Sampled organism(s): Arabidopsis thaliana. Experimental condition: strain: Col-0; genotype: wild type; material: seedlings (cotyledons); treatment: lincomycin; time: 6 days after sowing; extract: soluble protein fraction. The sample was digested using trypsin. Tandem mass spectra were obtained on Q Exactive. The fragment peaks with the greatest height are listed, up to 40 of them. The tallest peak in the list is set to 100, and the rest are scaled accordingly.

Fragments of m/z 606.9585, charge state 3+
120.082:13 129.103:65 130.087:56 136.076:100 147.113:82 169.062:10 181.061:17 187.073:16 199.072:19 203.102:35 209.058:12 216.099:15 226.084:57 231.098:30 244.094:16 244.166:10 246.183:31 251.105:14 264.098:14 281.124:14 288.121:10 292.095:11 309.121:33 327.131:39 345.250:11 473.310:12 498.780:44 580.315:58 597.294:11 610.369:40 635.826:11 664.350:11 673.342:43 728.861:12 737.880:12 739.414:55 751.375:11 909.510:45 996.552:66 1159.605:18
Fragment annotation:
* 136.076 = immonium Y
* 147.113 = y1
* 996.552 = y9
* 129.103 = y1-H2O
* 580.315 = y10++
* 226.084 = b2-H2O
* 130.087 = y1-NH3
* 739.414 = y6
* 909.510 = y8
* 498.780 = y9++
* 673.342 = y12++
* 610.369 = y5
* 327.131 = b3-H2O
* 203.102 = TE-CO internal
* 246.183 = y2
* 231.098 = TE internal
* 1159.605 = y10
* 187.073 = EG internal
* 244.094 = b2
* 216.099 = a2
* 251.105 = YS internal
* 473.310 = y4
* 728.861 = y13-H2O++
* 345.250 = y3
* 635.826 = y11-H2O++
* 288.121 = TEG internal
* 169.062 = EG-H2O internal
Call: ENTEGEYSGLEHQVVK (confidence 99%)
Modifications: none | Formula: C77H119N21O30 | Bonds covered: 11 of 15 | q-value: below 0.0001 | Protein's organism: Arabidopsis thaliana | Neutral mass: 1817.854 Da